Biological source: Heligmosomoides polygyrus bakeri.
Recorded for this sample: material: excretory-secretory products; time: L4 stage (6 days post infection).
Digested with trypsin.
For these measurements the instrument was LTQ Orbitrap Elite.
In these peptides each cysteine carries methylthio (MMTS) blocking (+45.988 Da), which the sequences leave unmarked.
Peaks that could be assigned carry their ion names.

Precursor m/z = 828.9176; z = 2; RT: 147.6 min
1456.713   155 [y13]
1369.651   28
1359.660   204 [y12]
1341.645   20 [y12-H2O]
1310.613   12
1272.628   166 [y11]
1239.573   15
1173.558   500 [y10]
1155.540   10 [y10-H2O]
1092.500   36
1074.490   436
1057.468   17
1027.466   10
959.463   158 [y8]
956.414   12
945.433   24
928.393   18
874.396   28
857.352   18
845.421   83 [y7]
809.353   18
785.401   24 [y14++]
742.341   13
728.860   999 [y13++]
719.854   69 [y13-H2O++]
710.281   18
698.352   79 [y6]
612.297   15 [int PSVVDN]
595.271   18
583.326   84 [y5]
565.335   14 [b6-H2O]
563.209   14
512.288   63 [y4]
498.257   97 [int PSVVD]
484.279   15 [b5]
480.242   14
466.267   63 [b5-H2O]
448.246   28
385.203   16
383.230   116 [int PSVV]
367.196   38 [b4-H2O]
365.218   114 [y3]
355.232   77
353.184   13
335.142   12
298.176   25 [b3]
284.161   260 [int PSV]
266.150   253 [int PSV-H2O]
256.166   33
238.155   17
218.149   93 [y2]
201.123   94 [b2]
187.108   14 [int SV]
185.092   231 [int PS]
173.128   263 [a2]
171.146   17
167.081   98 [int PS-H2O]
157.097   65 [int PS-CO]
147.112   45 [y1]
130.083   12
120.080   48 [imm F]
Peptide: SLPSVVDNFDAFFAK
How sure: 0.99
PTMs: none
Formula: C78H113N17O23
Monoisotopic mass: 1655.8195 Da
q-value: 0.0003
Protein: FAS1 domain-containing protein (HPBE_LOCUS697, A0A183F3F4)